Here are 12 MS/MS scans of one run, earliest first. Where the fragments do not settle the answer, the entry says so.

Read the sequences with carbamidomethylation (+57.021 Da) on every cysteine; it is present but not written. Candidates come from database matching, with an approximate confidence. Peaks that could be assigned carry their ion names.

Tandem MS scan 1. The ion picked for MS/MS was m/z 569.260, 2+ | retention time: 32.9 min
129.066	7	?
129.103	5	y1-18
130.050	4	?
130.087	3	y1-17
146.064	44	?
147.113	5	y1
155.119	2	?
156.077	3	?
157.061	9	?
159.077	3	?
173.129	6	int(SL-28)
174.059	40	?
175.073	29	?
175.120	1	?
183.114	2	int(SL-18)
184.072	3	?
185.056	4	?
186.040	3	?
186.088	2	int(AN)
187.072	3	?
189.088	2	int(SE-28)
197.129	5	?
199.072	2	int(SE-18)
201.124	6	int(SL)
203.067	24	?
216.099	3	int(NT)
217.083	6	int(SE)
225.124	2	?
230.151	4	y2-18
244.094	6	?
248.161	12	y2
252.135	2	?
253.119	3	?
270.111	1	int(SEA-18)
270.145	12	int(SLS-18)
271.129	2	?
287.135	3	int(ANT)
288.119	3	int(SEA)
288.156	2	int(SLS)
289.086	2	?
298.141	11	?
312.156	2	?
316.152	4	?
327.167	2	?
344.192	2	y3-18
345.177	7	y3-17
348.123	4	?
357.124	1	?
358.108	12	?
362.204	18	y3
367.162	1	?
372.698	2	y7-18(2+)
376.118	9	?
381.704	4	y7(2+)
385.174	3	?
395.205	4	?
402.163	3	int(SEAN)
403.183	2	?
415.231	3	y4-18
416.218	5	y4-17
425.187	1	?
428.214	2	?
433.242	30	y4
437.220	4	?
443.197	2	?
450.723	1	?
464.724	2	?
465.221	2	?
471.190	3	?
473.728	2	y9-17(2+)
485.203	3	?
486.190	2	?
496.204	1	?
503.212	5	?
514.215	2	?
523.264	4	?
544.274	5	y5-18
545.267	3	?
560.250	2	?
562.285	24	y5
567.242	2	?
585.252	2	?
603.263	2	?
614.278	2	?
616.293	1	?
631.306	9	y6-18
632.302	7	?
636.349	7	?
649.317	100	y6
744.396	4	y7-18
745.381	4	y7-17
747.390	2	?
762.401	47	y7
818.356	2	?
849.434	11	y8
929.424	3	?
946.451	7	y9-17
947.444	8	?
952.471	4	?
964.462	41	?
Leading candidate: (carb)-MNSLSEANTK (0.90)
Share of listed intensity explained: 49%; Bond coverage: 8 of 9; Precursor neutral mass: 1136.505 Da

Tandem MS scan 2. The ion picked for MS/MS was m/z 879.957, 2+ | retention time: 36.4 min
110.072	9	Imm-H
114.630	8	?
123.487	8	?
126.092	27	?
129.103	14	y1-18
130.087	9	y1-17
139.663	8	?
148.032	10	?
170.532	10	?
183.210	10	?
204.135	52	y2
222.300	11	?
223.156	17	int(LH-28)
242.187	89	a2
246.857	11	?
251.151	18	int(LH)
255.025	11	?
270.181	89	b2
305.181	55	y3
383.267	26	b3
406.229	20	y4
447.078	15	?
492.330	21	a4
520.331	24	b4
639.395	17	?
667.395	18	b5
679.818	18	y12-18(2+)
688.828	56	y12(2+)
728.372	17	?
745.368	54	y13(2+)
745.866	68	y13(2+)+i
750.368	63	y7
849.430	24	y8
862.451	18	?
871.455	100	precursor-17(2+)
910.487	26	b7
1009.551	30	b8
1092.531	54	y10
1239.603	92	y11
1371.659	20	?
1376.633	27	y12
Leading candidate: (ac)-KVLHFDQVTENTTGK (0.95)
Share of listed intensity explained: 84%; Bond coverage: 9 of 14; Source protein: Serpin B3 (SERPINB3, P29508); Precursor neutral mass: 1757.899 Da

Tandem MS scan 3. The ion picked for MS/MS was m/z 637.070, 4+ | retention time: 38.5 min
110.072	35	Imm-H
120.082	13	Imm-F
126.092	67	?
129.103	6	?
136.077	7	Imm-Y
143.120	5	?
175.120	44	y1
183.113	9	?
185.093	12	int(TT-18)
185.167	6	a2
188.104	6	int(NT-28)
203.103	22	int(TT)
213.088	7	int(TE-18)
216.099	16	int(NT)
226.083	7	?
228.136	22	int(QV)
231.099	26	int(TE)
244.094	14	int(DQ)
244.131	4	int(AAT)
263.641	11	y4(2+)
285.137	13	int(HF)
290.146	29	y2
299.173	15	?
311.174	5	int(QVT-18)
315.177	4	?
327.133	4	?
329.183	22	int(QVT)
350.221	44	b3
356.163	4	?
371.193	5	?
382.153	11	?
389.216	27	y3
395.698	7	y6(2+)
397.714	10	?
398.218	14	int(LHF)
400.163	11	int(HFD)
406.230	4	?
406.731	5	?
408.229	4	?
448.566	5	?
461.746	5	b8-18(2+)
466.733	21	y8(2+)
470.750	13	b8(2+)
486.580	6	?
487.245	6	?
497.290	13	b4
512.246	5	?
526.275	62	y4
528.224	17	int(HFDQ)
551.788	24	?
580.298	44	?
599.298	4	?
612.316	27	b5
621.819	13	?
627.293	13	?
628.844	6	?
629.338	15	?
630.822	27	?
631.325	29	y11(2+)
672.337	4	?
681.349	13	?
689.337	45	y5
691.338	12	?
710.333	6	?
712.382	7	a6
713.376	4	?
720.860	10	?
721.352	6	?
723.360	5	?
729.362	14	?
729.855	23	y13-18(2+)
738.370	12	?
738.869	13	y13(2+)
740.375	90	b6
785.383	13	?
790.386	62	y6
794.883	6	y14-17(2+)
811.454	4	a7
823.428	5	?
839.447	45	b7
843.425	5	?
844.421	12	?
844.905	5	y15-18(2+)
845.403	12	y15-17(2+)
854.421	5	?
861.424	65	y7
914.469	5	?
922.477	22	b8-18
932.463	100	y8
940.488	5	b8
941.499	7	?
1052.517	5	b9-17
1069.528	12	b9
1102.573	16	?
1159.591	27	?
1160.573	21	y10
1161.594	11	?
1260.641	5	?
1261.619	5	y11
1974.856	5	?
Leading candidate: VLHFDQVTENTTGK(carb)AATYHVDR (0.99)
Share of listed intensity explained: 69%; Bond coverage: 17 of 21; Source protein: Serpin B3 (SERPINB3, P29508); Precursor neutral mass: 2544.251 Da

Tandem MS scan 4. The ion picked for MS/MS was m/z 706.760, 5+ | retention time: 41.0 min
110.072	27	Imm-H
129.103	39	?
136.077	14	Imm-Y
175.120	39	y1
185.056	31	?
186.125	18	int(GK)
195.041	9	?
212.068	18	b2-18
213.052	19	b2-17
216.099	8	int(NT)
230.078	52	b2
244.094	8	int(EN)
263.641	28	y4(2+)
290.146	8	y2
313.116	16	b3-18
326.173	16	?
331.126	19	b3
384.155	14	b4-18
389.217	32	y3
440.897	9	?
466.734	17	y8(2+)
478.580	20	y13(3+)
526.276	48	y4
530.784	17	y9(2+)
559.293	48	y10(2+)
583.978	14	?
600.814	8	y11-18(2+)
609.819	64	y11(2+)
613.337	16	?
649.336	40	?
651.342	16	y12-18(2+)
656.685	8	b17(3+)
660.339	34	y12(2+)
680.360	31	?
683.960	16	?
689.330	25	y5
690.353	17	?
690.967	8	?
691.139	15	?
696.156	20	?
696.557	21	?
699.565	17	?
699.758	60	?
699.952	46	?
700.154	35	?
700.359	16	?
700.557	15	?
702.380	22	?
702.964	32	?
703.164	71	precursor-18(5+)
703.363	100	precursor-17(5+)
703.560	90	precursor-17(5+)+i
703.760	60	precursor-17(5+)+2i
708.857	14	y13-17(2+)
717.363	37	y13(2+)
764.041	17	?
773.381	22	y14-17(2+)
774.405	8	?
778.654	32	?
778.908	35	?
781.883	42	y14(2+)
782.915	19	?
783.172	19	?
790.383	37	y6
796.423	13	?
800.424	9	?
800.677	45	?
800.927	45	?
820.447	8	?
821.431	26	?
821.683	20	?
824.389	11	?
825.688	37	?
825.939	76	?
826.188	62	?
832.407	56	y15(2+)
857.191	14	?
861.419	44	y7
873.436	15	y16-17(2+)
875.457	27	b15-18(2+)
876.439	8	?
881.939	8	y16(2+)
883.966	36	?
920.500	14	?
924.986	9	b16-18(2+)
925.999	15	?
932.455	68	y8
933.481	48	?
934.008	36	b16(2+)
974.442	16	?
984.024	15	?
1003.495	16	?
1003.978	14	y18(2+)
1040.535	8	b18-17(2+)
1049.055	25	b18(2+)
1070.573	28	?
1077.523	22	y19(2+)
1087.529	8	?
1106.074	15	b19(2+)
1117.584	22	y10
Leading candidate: DNTAQQIKKVLHFDQ(deam)VTENTTGKAATYHVDR (0.65) / DNTAQQIKKVLHFDQVTENTTGKAATYHVDR as its M+1 isotope (0.15) / DNTAQQ(deam)IKKVLHFDQVTENTTGKAATYHVDR (0.10) / DNTAQ(deam)QIKKVLHFDQVTENTTGKAATYHVDR (0.10)
Source protein: Serpin B3 (SERPINB3, P29508); Precursor neutral mass: 3528.764 Da

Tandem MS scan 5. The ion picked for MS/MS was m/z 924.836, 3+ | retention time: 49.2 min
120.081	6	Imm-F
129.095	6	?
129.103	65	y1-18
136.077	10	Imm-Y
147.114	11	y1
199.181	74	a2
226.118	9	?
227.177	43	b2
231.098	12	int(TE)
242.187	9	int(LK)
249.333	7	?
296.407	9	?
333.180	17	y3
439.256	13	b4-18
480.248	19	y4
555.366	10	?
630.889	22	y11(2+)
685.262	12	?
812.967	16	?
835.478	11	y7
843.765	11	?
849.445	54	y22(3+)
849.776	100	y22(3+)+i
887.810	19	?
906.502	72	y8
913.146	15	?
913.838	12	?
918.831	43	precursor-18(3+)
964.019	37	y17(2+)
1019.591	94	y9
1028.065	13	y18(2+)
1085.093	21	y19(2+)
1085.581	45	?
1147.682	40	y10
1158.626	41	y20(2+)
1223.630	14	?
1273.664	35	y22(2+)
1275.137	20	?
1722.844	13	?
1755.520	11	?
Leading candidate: LLTEFNKSTDAYELKIANKLFGEK (0.99)
Share of listed intensity explained: 79%; Bond coverage: 13 of 23; Precursor neutral mass: 2771.486 Da

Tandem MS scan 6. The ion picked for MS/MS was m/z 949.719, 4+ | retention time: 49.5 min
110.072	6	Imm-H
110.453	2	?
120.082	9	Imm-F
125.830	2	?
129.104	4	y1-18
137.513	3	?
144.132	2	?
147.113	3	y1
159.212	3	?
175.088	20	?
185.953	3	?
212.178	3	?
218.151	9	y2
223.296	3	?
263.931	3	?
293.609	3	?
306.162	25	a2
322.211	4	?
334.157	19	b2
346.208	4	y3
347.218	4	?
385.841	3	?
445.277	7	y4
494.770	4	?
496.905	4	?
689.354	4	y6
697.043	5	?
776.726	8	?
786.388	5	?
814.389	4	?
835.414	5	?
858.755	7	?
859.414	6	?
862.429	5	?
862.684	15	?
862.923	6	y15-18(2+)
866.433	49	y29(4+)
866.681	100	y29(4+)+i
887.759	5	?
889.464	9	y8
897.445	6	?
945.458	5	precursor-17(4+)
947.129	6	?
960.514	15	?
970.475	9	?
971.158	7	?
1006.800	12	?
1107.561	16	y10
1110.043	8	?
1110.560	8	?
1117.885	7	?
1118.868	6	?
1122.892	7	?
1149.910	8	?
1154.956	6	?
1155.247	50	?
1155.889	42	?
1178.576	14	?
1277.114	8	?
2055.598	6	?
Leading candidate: FWPNKNTYKSIQMMRQYTSFHFASLEDVQAK (0.90)
Share of listed intensity explained: 44%; Bond coverage: 8 of 30; Source protein: Serpin B3 (SERPINB3, P29508); Precursor neutral mass: 3794.847 Da

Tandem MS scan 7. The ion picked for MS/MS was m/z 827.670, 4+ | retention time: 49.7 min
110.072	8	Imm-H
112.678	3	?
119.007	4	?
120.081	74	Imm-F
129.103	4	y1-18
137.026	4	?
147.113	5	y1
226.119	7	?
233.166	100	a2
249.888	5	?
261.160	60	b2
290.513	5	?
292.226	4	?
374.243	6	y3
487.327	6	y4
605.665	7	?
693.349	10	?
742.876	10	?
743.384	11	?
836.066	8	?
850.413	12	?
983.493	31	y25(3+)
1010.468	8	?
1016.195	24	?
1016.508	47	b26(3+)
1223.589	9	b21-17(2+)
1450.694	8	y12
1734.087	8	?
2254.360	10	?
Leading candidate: FLVGTQSLKYDNQIHIIDFDDENN(deam)IINK (0.25) / FLVGTQSLKYDN(deam)QIHIIDFDDENNIINK (0.15) / FLVGTQSLKYDNQIHIIDFDDENNIIN(deam)K (0.15) / FLVGTQSLKYDNQIHIIDFDDEN(deam)NIINK (0.15)
The peaks do not settle the modification site.
Precursor neutral mass: 3306.651 Da

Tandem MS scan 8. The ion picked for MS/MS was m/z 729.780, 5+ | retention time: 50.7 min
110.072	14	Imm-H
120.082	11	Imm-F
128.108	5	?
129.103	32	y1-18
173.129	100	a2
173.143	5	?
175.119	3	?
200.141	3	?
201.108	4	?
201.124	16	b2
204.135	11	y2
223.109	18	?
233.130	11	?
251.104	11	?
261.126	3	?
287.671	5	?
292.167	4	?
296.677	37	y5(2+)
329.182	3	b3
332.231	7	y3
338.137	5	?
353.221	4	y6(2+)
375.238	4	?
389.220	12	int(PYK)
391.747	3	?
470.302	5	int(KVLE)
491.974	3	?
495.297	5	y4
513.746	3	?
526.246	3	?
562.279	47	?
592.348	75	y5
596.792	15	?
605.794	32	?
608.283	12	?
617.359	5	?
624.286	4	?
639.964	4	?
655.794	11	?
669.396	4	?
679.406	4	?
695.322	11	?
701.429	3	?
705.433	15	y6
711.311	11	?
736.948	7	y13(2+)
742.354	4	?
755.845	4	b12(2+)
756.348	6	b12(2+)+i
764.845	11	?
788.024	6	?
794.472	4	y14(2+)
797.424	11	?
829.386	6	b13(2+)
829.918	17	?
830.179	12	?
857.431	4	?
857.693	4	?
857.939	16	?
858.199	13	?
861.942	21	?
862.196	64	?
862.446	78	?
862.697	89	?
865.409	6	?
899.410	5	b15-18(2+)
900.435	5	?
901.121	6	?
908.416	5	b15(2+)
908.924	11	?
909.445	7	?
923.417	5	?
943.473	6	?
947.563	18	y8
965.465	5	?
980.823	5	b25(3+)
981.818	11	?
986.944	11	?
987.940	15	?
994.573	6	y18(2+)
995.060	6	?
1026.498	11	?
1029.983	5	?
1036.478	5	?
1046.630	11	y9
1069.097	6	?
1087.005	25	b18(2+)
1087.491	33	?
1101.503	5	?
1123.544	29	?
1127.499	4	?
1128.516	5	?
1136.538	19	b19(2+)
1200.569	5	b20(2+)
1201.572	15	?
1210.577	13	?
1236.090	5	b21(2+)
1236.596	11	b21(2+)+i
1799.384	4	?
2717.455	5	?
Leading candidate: SIQMMRQYTSFHFASLEDVQAKVLEIPYKGK (0.99)
Share of listed intensity explained: 37%; Bond coverage: 17 of 30; Source protein: Serpin B3 (SERPINB3, P29508); Precursor neutral mass: 3643.864 Da

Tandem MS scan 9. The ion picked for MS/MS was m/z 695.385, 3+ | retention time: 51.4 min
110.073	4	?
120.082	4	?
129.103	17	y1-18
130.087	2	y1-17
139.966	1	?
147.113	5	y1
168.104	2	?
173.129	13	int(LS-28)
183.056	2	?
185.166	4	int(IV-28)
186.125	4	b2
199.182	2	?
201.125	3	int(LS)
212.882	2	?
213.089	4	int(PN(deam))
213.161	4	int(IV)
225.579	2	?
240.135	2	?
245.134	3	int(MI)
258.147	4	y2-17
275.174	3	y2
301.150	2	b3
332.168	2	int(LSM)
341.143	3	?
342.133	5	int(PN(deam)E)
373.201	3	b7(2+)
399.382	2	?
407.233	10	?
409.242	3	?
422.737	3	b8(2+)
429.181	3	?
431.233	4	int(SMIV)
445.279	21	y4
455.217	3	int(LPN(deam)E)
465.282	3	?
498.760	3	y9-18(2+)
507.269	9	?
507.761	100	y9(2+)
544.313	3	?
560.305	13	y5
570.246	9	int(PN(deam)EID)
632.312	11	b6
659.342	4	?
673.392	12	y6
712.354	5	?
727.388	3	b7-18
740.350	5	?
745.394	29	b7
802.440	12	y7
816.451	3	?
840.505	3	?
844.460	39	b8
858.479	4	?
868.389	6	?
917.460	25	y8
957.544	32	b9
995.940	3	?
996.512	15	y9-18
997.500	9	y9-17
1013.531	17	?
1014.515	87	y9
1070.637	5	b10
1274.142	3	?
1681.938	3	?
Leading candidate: GKDLSMIVLLPN(deam)EIDGLQK (0.99)
Share of listed intensity explained: 82%; Bond coverage: 14 of 18; Precursor neutral mass: 2083.133 Da

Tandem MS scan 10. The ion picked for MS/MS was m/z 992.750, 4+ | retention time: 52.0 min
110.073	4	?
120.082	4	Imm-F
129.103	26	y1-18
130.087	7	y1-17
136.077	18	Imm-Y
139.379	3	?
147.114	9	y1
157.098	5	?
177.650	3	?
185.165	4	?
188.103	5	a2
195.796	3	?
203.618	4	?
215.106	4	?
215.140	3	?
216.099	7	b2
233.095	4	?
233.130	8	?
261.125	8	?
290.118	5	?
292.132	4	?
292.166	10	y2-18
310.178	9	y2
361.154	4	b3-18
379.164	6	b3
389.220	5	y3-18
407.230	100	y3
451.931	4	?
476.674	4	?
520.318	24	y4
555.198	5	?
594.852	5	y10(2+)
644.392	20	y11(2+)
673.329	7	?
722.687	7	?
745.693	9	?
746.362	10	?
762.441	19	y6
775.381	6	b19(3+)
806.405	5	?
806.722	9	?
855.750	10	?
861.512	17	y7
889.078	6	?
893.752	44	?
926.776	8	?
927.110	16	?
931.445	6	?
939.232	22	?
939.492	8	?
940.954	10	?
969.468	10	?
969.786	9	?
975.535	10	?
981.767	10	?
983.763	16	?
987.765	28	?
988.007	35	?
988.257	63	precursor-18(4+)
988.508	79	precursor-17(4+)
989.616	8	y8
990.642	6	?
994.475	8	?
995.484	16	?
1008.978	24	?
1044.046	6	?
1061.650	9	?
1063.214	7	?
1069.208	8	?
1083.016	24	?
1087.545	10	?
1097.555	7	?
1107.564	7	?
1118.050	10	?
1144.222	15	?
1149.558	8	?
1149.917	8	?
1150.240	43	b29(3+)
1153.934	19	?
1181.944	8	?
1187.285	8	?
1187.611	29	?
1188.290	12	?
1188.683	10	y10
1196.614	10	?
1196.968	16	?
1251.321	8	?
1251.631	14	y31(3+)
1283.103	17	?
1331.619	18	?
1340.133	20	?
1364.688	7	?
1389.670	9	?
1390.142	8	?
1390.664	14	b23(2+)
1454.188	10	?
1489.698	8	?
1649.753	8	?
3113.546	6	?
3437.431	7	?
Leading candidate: NTYKSVQMMRQYNSFNFALLEDVQAKVLEIPYK (0.90)
Share of listed intensity explained: 41%; Bond coverage: 12 of 32; Source protein: Serpin B4 (SERPINB4, P48594); Precursor neutral mass: 3966.971 Da

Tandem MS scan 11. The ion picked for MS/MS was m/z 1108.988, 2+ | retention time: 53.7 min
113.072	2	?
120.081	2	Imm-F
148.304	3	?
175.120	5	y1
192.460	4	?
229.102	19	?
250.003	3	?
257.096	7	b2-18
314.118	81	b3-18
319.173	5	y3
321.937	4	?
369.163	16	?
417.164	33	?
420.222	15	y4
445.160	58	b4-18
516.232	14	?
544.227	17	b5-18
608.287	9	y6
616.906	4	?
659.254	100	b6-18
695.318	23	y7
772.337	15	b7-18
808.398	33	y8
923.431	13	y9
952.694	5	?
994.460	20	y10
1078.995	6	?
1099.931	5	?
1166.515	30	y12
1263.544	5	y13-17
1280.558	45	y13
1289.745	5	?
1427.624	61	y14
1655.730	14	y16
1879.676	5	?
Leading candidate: (ac)-TMGMVDIFNGDADLSGMTGSR (0.99)
Share of listed intensity explained: 81%; Bond coverage: 12 of 20; Source protein: Serpin B3 (SERPINB3, P29508); Precursor neutral mass: 2215.961 Da

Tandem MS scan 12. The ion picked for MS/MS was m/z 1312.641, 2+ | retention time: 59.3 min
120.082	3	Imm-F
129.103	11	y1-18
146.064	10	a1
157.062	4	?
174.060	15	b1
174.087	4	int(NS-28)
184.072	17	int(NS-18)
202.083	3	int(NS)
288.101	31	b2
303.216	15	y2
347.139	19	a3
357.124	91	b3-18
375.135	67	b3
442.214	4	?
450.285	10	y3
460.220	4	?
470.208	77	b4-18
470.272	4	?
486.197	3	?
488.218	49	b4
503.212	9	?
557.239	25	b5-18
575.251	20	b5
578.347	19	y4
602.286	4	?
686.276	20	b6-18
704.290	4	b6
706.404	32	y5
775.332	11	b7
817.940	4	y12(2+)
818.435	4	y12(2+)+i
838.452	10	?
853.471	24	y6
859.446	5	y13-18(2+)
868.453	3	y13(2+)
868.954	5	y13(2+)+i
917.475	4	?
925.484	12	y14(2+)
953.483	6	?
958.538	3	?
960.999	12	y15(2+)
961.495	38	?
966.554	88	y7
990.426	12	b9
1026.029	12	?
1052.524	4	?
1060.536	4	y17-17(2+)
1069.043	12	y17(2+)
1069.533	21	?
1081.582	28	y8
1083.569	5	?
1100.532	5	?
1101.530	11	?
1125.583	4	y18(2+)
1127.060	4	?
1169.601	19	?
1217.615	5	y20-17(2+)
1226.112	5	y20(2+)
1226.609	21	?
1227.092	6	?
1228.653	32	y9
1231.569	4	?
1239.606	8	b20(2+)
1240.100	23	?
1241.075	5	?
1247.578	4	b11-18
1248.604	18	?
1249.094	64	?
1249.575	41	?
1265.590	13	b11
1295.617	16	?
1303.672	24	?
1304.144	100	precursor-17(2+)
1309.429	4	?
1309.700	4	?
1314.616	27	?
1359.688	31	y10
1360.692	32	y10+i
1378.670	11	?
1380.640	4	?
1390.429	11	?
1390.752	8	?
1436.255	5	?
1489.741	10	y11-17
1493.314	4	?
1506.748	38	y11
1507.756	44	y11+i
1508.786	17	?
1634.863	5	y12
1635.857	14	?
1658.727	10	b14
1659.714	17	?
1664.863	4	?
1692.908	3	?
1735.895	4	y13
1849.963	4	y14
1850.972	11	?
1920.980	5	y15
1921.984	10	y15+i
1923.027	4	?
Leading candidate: (ac)-MNSLSEANTKFMFDLFQQFRK (0.99)
Share of listed intensity explained: 68%; Bond coverage: 20 of 20; Precursor neutral mass: 2623.267 Da

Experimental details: In terms of species, the sample is from Homo sapiens. Cleavage enzyme: trypsin. Fragmentation was carried out by HCD.